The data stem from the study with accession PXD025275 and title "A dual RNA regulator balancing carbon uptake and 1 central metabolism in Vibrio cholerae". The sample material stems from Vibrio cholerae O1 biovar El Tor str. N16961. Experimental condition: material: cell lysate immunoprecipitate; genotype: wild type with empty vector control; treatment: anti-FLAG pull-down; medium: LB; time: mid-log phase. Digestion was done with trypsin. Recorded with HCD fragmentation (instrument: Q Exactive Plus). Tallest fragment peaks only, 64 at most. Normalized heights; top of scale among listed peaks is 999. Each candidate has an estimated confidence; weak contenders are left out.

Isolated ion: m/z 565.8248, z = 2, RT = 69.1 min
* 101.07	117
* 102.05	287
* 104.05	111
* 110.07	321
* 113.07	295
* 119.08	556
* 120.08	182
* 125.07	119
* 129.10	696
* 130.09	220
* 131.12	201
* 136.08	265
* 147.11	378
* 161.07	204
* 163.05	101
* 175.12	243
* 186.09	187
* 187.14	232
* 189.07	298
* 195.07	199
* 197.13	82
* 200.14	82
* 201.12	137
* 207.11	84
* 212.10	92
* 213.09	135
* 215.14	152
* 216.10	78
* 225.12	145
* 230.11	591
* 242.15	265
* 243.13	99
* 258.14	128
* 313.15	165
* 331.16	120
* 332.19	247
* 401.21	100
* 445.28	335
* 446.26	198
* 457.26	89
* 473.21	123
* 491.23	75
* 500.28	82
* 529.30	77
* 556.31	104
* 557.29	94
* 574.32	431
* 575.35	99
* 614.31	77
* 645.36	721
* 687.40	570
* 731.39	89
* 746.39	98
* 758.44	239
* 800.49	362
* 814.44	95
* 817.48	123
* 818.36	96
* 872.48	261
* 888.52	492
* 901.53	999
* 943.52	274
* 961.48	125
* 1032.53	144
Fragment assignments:
y1 147.11
y3 332.19
y4 445.28
y5 574.32
y6 687.40
y7 800.49
y8 901.53
b2 230.11
b3 331.16
y1-H2O 129.10
y1-NH3 130.09
y2-NH3 258.14
y5-H2O 556.31
y5-NH3 557.29
b2-H2O 212.10
b2-NH3 213.09
b3-H2O 313.15
imm(Q) 101.07
imm(E) 102.05
Peptide call: TQTILELGQK (secure, 99%)
Mods: none
Chemical formula: C49H87N13O17
Theoretical neutral mass: 1129.6343 Da
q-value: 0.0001
Protein: Adenosine deaminase (add, Q9KNI7)
Measured neutral mass: 1129.635 Da